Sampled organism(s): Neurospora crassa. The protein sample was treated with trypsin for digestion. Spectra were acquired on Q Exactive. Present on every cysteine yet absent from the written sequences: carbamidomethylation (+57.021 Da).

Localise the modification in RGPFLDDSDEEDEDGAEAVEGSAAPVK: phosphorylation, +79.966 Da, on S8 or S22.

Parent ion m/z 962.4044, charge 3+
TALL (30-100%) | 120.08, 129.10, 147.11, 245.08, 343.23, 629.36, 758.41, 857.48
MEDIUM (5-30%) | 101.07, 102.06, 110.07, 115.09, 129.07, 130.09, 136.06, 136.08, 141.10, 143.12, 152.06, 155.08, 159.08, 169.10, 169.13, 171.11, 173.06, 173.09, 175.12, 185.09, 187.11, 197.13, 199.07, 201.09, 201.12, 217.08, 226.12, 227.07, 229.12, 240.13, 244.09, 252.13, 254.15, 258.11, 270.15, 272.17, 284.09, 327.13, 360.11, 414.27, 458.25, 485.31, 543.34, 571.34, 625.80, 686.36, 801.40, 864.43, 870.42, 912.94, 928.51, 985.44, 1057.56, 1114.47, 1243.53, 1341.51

y7+ at 629.36, y8+ at 758.41 and y9+ at 857.48: consistent with S8, not with S22. The residue carrying it is S8: RGPFLDDS[+79.9663]DEEDEDGAEAVEGSAAPVK.

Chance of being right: 0.99
Marked peaks:
101.07: GA-CO internal
102.06: imm. E
120.08: imm. F
129.07: GA internal
129.10: y1-H2O+
130.09: y1-NH3+
141.10: AP-CO internal
143.12: AV-CO internal
147.11: y1+
155.08: GP internal
159.08: SA internal
169.10: AP internal
169.13: PV-CO internal
171.11: AV internal
173.06: DG internal
173.09: AE-CO internal
197.13: PV internal
201.09: AE internal
201.12: LD-CO internal
217.08: DE-CO internal
227.07: DE-H2O internal
229.12: LD internal
240.13: AAP internal
244.09: DGA internal
245.08: DE internal
258.11: GAE internal
343.23: y3+
360.11: DED internal
414.27: y4+
458.25: b4+
485.31: y5+
543.34: a5+
571.34: b5+
629.36: y7+
686.36: b6+
758.41: y8+
801.40: b7+
857.48: y9+
870.42: b8-H3PO4+
928.51: y10+
985.44: b9-H3PO4+
1057.56: y11+
1114.47: b10-H3PO4+
1243.53: b11-H3PO4+
1341.51: b11+